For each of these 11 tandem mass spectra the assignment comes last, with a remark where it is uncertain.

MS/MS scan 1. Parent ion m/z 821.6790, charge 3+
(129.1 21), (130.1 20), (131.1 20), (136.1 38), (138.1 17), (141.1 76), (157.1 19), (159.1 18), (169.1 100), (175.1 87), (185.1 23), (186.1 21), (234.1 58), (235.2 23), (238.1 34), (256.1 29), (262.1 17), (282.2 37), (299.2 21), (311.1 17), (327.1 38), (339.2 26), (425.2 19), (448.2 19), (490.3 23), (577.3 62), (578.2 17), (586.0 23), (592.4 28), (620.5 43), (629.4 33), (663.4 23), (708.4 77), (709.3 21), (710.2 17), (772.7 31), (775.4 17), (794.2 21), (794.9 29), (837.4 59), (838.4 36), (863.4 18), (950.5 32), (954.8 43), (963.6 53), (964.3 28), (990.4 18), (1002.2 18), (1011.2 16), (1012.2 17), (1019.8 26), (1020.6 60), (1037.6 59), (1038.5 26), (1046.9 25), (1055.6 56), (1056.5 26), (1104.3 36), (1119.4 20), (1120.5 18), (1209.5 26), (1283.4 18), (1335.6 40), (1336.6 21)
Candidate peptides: {"ASPALGSGHHDGS[+79.9663]GDSLEMSSLDR": 0.80, "ASPALGS[+79.9663]GHHDGSGDSLEMSSLDR": 0.15}
The fragments leave the site open.
Taxon: Mus musculus
Peak labels (first sequence): 175.1 y1, 708.4 y6, 141.1 b2-18, 577.3 y5, 1037.6 y9, 837.4 y7, 1055.6 y21-98(2+), 963.6 y19-98(2+), 327.1 b4, 838.4 y7 M+1, 238.1 b3-18, 950.5 y8, 256.1 b3, 1209.5 y11, 490.3 y4, 586.0 b18(3+), 299.2 a4, 709.3 y6 M+1, 157.1 y1-18, 159.1 b2, 1012.2 y19(2+), 578.2 y5 M+1

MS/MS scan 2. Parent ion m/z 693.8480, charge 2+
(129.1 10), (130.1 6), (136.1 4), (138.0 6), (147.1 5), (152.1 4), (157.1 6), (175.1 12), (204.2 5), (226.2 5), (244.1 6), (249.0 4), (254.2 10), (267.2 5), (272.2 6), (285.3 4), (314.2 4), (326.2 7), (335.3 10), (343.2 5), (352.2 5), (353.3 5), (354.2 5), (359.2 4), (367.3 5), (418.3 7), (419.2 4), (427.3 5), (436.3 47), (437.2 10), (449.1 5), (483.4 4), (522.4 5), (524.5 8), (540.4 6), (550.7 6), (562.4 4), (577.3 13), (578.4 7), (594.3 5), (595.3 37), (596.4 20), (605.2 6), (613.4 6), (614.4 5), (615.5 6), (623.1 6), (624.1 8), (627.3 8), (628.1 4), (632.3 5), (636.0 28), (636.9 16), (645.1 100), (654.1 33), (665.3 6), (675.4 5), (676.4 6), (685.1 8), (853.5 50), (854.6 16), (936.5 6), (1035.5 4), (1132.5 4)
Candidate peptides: no confident match

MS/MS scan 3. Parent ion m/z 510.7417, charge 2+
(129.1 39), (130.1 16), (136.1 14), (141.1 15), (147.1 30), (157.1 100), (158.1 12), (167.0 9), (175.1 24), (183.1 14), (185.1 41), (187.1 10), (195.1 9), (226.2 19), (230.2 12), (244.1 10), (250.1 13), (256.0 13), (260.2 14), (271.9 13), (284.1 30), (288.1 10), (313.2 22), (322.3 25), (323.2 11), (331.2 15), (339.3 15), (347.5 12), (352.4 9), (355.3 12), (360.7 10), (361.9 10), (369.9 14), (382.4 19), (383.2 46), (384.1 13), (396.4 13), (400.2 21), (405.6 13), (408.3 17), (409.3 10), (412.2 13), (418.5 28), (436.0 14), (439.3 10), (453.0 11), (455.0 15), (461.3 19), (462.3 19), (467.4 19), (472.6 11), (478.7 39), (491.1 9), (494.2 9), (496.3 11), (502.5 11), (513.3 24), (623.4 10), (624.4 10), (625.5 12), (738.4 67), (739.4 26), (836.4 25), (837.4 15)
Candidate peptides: {"SPPQIS[+79.9663]PSK": 0.98}
Chemical formula: C41H70N11O17P | Theoretical neutral mass: 1019.4689 Da | Bond coverage: 5 of 8 | Taxon: Mus musculus | Order not shown by the fragments: Q4-S6, P7-S8
Peak labels: 157.1 a2, 738.4 y7-98, 185.1 b2, 129.1 y1-18, 147.1 y1, 739.4 y6, 836.4 y7, 513.3 y5-98, 313.2 y3-18, 400.2 y4-98, 467.4 y8(2+), 331.2 y3, 837.4 y7 M+1, 167.0 b2-18

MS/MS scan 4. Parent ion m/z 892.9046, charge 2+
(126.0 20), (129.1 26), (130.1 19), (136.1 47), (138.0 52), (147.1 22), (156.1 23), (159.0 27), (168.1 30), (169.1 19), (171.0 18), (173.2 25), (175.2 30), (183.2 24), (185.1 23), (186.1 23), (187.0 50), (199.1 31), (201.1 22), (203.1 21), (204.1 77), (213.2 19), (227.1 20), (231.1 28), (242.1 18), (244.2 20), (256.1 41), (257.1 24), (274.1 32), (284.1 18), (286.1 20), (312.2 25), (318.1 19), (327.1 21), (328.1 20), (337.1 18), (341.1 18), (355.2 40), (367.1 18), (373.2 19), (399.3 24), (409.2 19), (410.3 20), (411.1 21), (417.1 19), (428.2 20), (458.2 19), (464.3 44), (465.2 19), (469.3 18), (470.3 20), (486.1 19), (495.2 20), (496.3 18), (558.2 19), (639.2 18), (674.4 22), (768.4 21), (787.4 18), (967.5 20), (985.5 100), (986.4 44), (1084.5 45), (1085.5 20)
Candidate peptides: {"GESVMVVPTLS[+79.9663]EEEAK": 0.95, "GESVMVVPT[+79.9663]LSEEEAK": 0.05}
The fragments leave the site open.
Chemical formula: C72H122N17O31PS | Theoretical neutral mass: 1783.7951 Da | Bond coverage: 5 of 15 | Taxon: Mus musculus | Order not shown by the fragments: G1-E2, M5-P8, T9-A15
Peak labels (first sequence): 985.5 y9-98, 187.0 b2, 1084.5 y10-98, 986.4 y8, 256.1 b3-18, 355.2 b4-18, 274.1 b3, 159.0 a2, 129.1 y1-18, 201.1 y2-17, 147.1 y1, 674.4 y6-98 or a7, 1085.5 y10-98 M+1, 373.2 b4, 486.1 b5-18, 458.2 y4-18, 787.4 y7-98

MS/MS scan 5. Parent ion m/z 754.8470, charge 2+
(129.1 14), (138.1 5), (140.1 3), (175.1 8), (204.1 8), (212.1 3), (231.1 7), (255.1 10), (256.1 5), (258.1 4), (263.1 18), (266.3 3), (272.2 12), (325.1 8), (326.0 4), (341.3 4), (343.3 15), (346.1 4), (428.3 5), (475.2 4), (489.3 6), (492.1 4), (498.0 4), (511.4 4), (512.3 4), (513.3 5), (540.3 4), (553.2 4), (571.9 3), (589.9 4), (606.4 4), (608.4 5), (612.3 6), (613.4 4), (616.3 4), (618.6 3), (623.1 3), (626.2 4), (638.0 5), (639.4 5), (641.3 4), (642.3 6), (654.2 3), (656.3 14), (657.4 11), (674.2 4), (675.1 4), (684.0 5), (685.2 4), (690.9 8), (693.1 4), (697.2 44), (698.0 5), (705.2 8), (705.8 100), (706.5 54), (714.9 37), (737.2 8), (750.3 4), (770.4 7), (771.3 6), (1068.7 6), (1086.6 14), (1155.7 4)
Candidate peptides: {"RVS[+79.9663]GSATPNSEAPR": 0.90}
Chemical formula: C57H98N21O25P | Theoretical neutral mass: 1507.6780 Da | Bond coverage: 5 of 13 | Taxon: Mus musculus | Order not shown by the fragments: R1-S3, G4-T7, P8-E11
Peak labels: 705.8 precursor-98(2+), 343.3 y3, 656.3 y6-17, 129.1 a1, 1086.6 y11, 272.2 y2, 325.1 b3-98 or y3-18, 175.1 y1, 770.4 y7, 1155.7 y12-98, 540.3 b6-98, 641.3 b7-98

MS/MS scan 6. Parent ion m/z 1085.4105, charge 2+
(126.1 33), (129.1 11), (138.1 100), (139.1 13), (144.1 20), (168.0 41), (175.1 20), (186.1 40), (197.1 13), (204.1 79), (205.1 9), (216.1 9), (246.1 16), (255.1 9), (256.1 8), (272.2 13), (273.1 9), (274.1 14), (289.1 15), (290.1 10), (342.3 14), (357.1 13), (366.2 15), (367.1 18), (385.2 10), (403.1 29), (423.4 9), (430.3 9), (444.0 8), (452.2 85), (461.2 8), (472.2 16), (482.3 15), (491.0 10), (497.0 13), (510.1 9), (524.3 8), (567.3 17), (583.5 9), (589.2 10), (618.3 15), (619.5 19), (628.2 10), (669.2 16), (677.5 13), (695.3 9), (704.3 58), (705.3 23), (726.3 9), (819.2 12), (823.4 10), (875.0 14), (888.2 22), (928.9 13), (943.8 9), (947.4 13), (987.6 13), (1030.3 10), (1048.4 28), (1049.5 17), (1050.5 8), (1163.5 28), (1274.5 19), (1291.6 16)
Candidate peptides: {"SQGS[+79.9663]FEYQDTQDHDYGGR": 0.98}
Chemical formula: C87H121N26O38P | Theoretical neutral mass: 2168.8073 Da | Bond coverage: 11 of 17 | Taxon: Mus musculus | Order not shown by the fragments: S1-Q2, S4-Y7, Q11-D12
Peak labels: 452.2 y4, 704.3 y6, 1163.5 y10, 1048.4 y9, 705.3 y6 M+1, 175.1 y1, 1274.5 y11-17, 1049.5 y9 M+1, 567.3 y5, 1291.6 y11, 618.3 b6-98, 289.1 y3, 947.4 y8, 928.9 y16-98(2+), 255.1 b3-18, 273.1 b3, 216.1 b2

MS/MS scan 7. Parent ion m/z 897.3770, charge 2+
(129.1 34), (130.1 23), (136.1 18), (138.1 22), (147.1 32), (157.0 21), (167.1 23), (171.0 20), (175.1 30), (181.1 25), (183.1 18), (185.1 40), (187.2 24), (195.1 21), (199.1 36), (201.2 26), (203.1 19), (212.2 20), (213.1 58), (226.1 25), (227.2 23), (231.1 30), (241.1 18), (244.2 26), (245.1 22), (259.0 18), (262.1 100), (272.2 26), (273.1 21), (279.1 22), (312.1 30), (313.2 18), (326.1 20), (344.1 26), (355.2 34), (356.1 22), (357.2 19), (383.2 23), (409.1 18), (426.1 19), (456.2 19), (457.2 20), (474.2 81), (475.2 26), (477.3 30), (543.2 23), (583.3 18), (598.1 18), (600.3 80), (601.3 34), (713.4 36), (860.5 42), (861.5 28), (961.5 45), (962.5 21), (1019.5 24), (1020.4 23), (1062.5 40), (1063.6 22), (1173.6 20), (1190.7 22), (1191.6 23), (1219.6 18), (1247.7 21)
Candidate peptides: {"ETMSGQTTFLGS[+79.9663]PDSR": 0.99}
Chemical formula: C70H113N20O31PS | Theoretical neutral mass: 1792.7339 Da | Bond coverage: 4 of 15 | Taxon: Mus musculus | Order not shown by the fragments: E1-T2, M3-S12, P13-D14
Peak labels: 262.1 y2, 474.2 y4, 600.3 y6-98, 213.1 b2-18, 961.5 y9-98, 860.5 y8-98, 1062.5 y10-98, 713.4 y7-98, 601.3 y6-98 M+1, 175.1 y1, 231.1 b2, 861.5 y8-98 M+1, 244.2 y2-18, 475.2 y4 M+1, 344.1 b3-18, 543.2 y5-98, 1063.6 y10-98 M+1, 1190.7 y11-98, 157.0 y1-18, 1247.7 y12-98, 962.5 y9-98 M+1, 457.2 y4-17, 203.1 a2, 456.2 y4-18

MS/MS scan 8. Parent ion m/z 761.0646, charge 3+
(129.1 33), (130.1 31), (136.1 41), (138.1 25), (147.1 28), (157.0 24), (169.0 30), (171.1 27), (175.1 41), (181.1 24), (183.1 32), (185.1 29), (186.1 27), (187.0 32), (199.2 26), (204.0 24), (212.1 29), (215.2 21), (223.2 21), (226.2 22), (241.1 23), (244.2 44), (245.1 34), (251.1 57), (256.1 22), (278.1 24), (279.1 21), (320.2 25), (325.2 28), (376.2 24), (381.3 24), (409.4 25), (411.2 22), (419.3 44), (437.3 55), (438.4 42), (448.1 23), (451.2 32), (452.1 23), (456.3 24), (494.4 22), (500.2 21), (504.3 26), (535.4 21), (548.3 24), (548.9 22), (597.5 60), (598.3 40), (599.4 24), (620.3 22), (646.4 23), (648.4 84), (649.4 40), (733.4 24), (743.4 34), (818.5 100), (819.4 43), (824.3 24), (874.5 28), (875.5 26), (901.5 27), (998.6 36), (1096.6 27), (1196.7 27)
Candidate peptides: {"HLSVPNIIITPPT[+79.9663]PTGMGLSR": 0.95}
Chemical formula: C98H166N27O31PS | Theoretical neutral mass: 2280.1701 Da | Bond coverage: 10 of 20 | Taxon: Mus musculus | Order not shown by the fragments: H1-L2, S3-V4, P5-N6, P12-T13, P14-T15, G16-S20
Peak labels: 818.5 y8, 648.4 b6, 597.5 y11(2+), 251.1 b2, 437.3 b4, 244.2 y2-18, 419.3 b4-18, 819.4 y8 M+1, 175.1 y1, 649.4 b6 M+1, 743.4 b7-18, 451.2 y9-98(2+), 874.5 b8 or y16(2+), 325.2 b6(2+), 901.5 y9-98, 1096.6 y10, 320.2 b3-18, 381.3 b7(2+), 733.4 a7, 548.3 y11-98(2+), 620.3 y6, 548.9 y10(2+), 494.4 b9(2+), 500.2 y9(2+) or y10-98(2+), 223.2 a2

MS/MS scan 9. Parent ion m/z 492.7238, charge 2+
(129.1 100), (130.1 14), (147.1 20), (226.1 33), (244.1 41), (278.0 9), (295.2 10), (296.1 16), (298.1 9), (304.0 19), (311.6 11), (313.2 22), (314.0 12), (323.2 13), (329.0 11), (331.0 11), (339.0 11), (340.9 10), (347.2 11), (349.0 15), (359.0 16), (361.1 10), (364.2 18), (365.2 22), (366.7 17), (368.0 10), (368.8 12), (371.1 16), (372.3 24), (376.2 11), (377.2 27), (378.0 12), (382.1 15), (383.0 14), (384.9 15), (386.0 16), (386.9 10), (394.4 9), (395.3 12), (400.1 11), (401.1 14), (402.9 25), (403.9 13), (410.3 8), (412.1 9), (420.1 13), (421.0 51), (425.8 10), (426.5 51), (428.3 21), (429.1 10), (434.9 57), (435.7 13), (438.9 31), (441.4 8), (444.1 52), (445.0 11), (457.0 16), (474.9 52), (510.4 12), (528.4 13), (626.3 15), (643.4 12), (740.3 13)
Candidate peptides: {"KDDKS[+79.9663]SPK": 0.85}
Chemical formula: C37H66N11O18P | Theoretical neutral mass: 983.4325 Da | Bond coverage: 2 of 7 | Order not shown by the fragments: K1-D3, K4-P7
Peak labels: 129.1 y1-18, 444.1 precursor-98(2+), 244.1 y2 or b2, 226.1 b2-18 or y2-18, 147.1 y1, 359.0 b3, 626.3 y5, 740.3 b7-98, 528.4 y5-98, 643.4 y6-98 or b6-98, 400.1 y4-98, 331.0 y3 or a3

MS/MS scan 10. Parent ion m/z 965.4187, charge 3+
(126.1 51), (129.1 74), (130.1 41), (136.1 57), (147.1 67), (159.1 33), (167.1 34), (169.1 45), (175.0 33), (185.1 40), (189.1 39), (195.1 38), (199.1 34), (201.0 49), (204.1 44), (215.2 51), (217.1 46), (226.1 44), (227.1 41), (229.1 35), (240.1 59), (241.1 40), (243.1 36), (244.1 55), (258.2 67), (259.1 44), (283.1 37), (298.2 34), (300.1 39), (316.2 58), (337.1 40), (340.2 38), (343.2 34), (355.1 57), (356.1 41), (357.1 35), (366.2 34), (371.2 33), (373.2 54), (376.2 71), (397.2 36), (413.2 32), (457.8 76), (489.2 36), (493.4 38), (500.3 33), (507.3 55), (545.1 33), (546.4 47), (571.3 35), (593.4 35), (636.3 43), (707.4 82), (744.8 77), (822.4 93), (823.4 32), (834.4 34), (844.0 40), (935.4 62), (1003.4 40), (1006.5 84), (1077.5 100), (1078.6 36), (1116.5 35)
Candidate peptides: unassigned

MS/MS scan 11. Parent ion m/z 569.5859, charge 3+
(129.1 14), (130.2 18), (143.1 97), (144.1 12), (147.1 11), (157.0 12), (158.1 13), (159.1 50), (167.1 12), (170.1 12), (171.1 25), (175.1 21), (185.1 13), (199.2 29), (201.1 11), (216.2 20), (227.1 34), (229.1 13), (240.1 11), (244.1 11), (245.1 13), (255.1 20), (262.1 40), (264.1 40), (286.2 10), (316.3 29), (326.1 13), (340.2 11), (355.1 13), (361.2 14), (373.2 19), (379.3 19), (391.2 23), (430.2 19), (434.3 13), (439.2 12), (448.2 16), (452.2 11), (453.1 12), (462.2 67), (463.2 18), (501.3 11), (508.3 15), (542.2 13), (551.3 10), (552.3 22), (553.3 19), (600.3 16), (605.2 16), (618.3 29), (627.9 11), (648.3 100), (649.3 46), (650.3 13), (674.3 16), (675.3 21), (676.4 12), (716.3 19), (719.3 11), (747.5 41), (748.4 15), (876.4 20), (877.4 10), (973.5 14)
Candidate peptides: {"STS[+79.9663]PPPSPEVWAESR": 0.45, "S[+79.9663]TSPPPSPEVWAESR": 0.30, "ST[+79.9663]SPPPSPEVWAESR": 0.20}
The fragments leave the site open.
Taxon: Mus musculus
Peak labels (first sequence): 648.3 y5, 462.2 y4, 159.1 immonium W, 649.3 y5 M+1, 747.5 y6, 262.1 y2, 171.1 b2-18, 391.2 y3, 175.1 y1, 876.4 y7, 716.3 b7-18, 373.2 y3-18, 463.2 y4 M+1, 674.3 b13-98(2+), 748.4 y6 M+1, 973.5 y8, 355.1 b4-98, 158.1 y1-17, 245.1 y2-17, 453.1 b4, 452.2 b5-98, 627.9 y11(2+), 877.4 y7 M+1

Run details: Source species: Mus musculus. The measurements were made on Orbitrap Fusion Lumos. Low-resolution MS/MS; allow 0.5 m/z on fragment masses.